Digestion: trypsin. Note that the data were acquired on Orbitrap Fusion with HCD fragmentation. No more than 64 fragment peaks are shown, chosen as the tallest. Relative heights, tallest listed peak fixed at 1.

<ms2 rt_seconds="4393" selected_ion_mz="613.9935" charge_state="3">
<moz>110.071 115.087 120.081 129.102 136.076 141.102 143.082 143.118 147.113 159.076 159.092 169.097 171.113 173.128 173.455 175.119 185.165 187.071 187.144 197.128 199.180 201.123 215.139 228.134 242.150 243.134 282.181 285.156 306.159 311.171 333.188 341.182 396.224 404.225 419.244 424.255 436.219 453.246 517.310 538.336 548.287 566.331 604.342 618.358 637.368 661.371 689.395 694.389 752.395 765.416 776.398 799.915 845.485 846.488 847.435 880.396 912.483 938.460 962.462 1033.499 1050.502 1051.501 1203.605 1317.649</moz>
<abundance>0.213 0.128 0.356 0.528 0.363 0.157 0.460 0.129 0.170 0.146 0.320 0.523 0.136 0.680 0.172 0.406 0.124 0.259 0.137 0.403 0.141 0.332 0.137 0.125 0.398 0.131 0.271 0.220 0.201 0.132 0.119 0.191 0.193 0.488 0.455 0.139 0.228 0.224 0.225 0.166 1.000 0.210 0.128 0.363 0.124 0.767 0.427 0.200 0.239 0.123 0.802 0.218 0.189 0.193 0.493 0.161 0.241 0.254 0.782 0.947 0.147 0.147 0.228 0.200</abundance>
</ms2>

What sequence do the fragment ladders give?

The 3+ precursor at m/z 613.9935 corresponds to a neutral mass of 1838.959 Da.

We read the y series from the C-terminus, starting from water plus a proton (19.018):
y1 175.119: +156.101 = R
y2 306.159: +131.040 = M
y3 419.244: +113.085 = L/I
y4 548.287: +129.043 = E
y5 661.371: +113.084 = L/I
y6 776.398: +115.027 = D
y7 847.435: +71.037 = A
y8 962.462: +115.027 = D
y9 1033.499: +71.037 = A
y11 1203.605: +170.106 = maybe A + V, or G + L/I; order not shown
y12 1317.649: +114.044 = N
From the last y ion up to MH+: 522.32 = residues not identified by this step

Beginning at a proton (1.007), read the b ions from the N-terminus:
b2 143.082: +142.075 = possibly A + A
b3 242.150: +99.068 = V
b ion 637.368: +395.218 = residues not identified by this step
b ion 694.389: +57.021 = G

The complement of y 1317.649 lies 281.17 from b 242.150: residues not identified by this step
The complement of y 1033.499 lies 113.09 from b 694.389: L/I

The steps fix (142.075 Da)V(281.17 Da)NGLADADLELMR, where a mass stands for residues that they leave open. I and L are not distinguished.

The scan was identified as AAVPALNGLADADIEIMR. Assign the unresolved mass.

Gap 142.075 -> AA (142.074)
Gap 281.17 -> PAL (281.174)
Whole peptide: calculated 1838.956 Da, measured 1838.959.

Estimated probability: 99%
Annotation:
ion	m/z
y(4)+	548.287
y(9)+	1033.499
y(6)+	776.398
y(8)+	962.462
y(5)+	661.371
internal-PA	169.097
y(7)+	847.435
b(2)+	143.082
y(3)+	419.244
y(1)+	175.119
internal-VP	197.128
b(3)+	242.150
internal-PAL	282.181
internal-AD	187.071
y(11)+	1203.605
internal-PALNG	453.246
internal-LNG	285.156
y(15)++	799.915
internal-PALNGL	566.331
y(2)+	306.159
y(12)+	1317.649
b(8)+	694.389
internal-PALN	396.224
internal-PA-CO	141.102
internal-AD-CO	159.076
internal-IE-CO	215.139
internal-AV	171.113
internal-IE	243.134
internal-AV-CO	143.118
a(2)+	115.087
internal-LN	228.134
b(7)+	637.368